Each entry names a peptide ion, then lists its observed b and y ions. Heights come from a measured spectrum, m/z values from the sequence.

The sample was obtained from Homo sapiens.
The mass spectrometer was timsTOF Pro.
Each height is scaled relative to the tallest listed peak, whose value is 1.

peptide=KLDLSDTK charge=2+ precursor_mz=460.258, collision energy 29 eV
248.160:1.00 <y2>
357.213:0.60 <b3>
557.329:0.35 <b5>
563.304:0.67 <y5>
672.356:0.66 <b6>
678.330:0.97 <y6>
773.404:0.54 <b7>
791.415:0.85 <y7>

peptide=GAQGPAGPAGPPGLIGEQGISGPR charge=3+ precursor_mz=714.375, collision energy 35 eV
257.124:0.29 <b3>
314.146:0.20 <b4>
329.193:0.20 <y3>
411.199:0.19 <b5>
416.225:0.29 <y4>
422.220:0.30 <y8++>
450.730:0.33 <y9++>
482.236:0.20 <b6>
507.272:0.62 <y10++>
529.309:0.27 <y5>
539.257:0.12 <b7>
586.331:0.53 <y6>
636.310:0.25 <b8>
640.852:0.30 <y13++>
689.378:0.35 <y14++>
707.347:0.23 <b9>
714.389:0.30 <y7>
717.889:0.36 <y15++>
764.369:0.49 <b10>
801.934:0.27 <y17++>
830.444:0.20 <y18++>
843.432:0.37 <y8>
861.421:0.36 <b11>
900.453:1.00 <y9>
914.489:0.26 <y20++>
943.000:0.17 <y21++>
958.474:0.09 <b12>
1013.537:0.29 <y10>
1015.496:0.35 <b13>
1126.621:0.21 <y11>
1128.580:0.13 <b14>
1183.643:0.21 <y12>
1280.696:0.33 <y13>
1298.685:0.17 <b16>
1377.749:0.17 <y14>

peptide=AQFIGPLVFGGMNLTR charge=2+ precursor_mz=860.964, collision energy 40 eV
347.171:1.00 <b3>
460.255:0.60 <b4>
517.277:0.39 <b5>
614.330:0.32 <b6>
691.356:0.52 <y6>
748.377:0.40 <y7>
826.482:0.30 <b8>
895.445:0.95 <y8>
1204.651:0.34 <y11>
1261.672:0.25 <y12>
1374.756:0.18 <y13>
1546.809:0.10 <b15>

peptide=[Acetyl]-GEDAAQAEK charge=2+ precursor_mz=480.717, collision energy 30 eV
347.193:0.33 <y3>
475.251:0.34 <y4>
546.288:0.30 <y5>
617.325:0.42 <y6>
732.352:1.00 <y7>
861.395:0.44 <y8>

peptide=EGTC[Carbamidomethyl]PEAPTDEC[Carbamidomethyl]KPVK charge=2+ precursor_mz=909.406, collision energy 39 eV
343.234:0.46 <y3>
448.150:0.65 <b4>
471.329:0.45 <y4>
631.360:0.33 <y5>
674.245:0.49 <b6>
745.282:0.42 <b7>
875.429:0.23 <y7>
976.477:0.25 <y8>
1073.530:0.59 <y9>
1144.567:0.22 <y10>
1370.662:1.00 <y12>

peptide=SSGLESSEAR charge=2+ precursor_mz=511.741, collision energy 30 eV
232.093:0.61 <b3>
462.231:0.64 <y4>
549.263:0.85 <y5>
648.284:0.81 <b7>
678.305:1.00 <y6>
791.389:0.56 <y7>
848.411:0.77 <y8>

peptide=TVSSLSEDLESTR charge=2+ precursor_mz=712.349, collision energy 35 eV
288.155:0.84 <b3>
363.199:0.76 <y3>
492.241:0.81 <y4>
605.325:1.00 <y5>
720.352:0.43 <y6>
849.395:0.40 <y7>
936.427:0.52 <y8>
1049.511:0.50 <y9>
1136.543:0.44 <y10>
1223.575:0.62 <y11>

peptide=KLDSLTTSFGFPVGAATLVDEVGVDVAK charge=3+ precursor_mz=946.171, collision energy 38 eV
218.150:0.62 <y2>
357.213:0.40 <b3>
432.245:0.57 <y4>
497.266:0.26 <b9++>
525.777:0.56 <b10++>
531.314:0.60 <y5>
557.329:0.29 <b5>
588.335:0.34 <y6>
599.311:0.59 <b11++>
622.840:0.38 <y12++>
647.838:0.56 <b12++>
687.404:1.00 <y7>
697.372:0.23 <b13++>
722.388:0.38 <y15++>
759.425:0.30 <b7>
796.920:0.49 <b16++>
816.446:0.30 <y8>
820.449:0.44 <y17++>
846.457:0.33 <b8>
847.443:0.37 <b17++>
931.473:0.26 <y9>
1030.542:0.32 <y10>
1050.547:0.25 <b10>
1143.626:0.29 <y11>
1197.615:0.34 <b11>
1315.710:0.33 <y13>
1443.769:0.06 <y15>

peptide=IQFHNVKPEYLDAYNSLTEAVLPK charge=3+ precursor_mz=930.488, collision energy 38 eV
244.166:0.83 <y2>
357.250:0.52 <y3>
389.218:0.71 <b3>
456.318:0.55 <y4>
526.277:0.58 <b4>
527.355:0.60 <y5>
547.293:0.71 <b9++>
628.825:0.58 <b10++>
640.320:0.75 <b5>
656.398:0.55 <y6>
685.367:0.50 <b11++>
710.870:0.51 <y13++>
739.389:0.29 <b6>
742.880:0.82 <b12++>
757.445:1.00 <y7>
767.412:0.74 <y14++>
778.399:0.72 <b13++>
848.943:0.15 <y15++>
859.930:0.68 <b14++>
867.484:0.51 <b7>
870.529:0.53 <y8>
916.952:0.74 <b15++>
957.562:0.91 <y9>
960.468:0.57 <b16++>
961.991:0.53 <y17++>
964.536:0.69 <b8>
1017.010:0.61 <b17++>
1067.534:0.51 <b18++>
1071.604:0.65 <y10>
1093.579:0.39 <b9>
1132.594:0.51 <y20++>
1167.574:0.43 <b20++>
1201.124:0.33 <y21++>
1217.108:0.91 <b21++>
1234.668:0.43 <y11>
1273.650:0.33 <b22++>
1274.658:0.41 <y22++>
1305.705:0.30 <y12>
1338.687:0.59 <y23++>
1369.726:0.35 <b11>
1420.732:0.38 <y13>

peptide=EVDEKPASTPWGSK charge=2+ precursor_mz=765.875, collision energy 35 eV
473.188:0.35 <b4>
477.246:1.00 <y4>
574.298:0.39 <y5>
601.283:0.43 <b5>
675.346:0.49 <y6>
930.468:0.18 <y9>
1058.563:0.20 <y10>
1187.605:0.42 <y11>
1240.584:0.14 <b11>
1302.632:0.20 <y12>